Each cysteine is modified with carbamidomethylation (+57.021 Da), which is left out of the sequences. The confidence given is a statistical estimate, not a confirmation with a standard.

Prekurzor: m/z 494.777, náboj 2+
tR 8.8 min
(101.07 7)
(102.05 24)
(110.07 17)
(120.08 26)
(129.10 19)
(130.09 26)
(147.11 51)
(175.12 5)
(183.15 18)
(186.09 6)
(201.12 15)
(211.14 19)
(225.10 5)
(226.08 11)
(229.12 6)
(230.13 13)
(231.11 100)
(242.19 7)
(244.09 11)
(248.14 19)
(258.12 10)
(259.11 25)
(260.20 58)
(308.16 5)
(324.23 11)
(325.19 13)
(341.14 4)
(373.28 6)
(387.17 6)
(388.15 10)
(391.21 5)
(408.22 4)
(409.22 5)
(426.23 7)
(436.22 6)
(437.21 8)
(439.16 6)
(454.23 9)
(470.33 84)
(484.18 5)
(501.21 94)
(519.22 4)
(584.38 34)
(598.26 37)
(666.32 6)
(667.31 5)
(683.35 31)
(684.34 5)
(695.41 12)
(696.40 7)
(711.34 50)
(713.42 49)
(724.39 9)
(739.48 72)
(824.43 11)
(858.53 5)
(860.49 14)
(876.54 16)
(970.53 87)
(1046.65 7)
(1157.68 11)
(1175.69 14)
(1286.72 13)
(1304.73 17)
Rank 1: QFENPIIK
Match probability: 99%
Modifications: none; Formula: C46H73N11O13; Monoisotopic mass: 987.5389 Da; Backbone bonds with an ion: 7 of 7; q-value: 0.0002; Measured neutral mass: 987.539 Da
Annotation: {"a1": 101.07, "imm E": 102.05, "imm F": 120.08, "y1-H2O": 129.10, "y1-NH3": 130.09, "y1": 147.11, "int(PI-CO)": 183.15, "int(PI)": 211.14, "int(EN-H2O)": 226.08, "y2-H2O": 242.19, "int(EN)": 244.09, "a2": 248.14, "b2-H2O": 258.12, "b2-NH3": 259.11, "y2": 260.20, "int(PII)": 324.23, "int(NPI)": 325.19, "int(ENP)": 341.14, "y3": 373.28, "b3-H2O": 387.17, "b3-NH3": 388.15, "int(ENPI)": 454.23, "y4": 470.33, "b4-H2O": 501.21, "b4": 519.22, "y5": 584.38, "b5-H2O": 598.26, "y6-H2O": 695.41, "b6-H2O": 711.34, "y6": 713.42, "b7-H2O": 824.43, "y7": 860.49}

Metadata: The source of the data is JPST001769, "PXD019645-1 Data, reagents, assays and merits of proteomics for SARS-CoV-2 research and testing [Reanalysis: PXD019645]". The digestion used trypsin. Data acquired on Orbitrap Fusion Lumos.